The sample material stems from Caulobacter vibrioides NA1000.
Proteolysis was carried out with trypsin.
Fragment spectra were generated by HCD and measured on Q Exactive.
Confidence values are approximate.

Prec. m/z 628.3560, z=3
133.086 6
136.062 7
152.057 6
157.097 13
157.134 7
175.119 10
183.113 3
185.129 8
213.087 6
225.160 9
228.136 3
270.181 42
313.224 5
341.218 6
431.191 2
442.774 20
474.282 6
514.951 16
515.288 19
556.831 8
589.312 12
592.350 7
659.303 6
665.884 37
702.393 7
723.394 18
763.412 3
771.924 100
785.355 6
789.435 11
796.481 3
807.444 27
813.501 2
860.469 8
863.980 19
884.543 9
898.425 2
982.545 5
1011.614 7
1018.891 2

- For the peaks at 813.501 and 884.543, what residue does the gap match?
  Observed difference: 71.042. Matching residue: alanine (A). Residue mass: 71.037.

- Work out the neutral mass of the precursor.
  Evaluating 3 × (m/z − 1.00728) gives 1882.046 Da.

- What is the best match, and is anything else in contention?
  * GVLAPDFALDAGLAQLRR: very strong, 99%

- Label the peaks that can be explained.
  y14(2+) at 771.924, b3 at 270.181, y12(2+) at 665.884, y15(2+) at 807.444, y8(2+) at 442.774, y16(2+) at 863.980, y13(2+) at 723.394, b2 at 157.097, y1 at 175.119, y8 at 884.543, internal LA at 185.129, y10(2+) at 556.831, y11(2+) at 592.350, internal LA-CO at 157.134, internal PD at 213.087, internal PDFALD at 659.303, b4 at 341.218, a4 at 313.224, y9-NH3 at 982.545, y7-NH3 at 796.481, y14-NH3(2+) at 763.412, y7 at 813.501, internal APDF at 431.191

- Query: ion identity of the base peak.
  Identity of m/z 771.924: y14(2+) - the last 14 residues (PDFALDAGLAQLRR), charge 2+.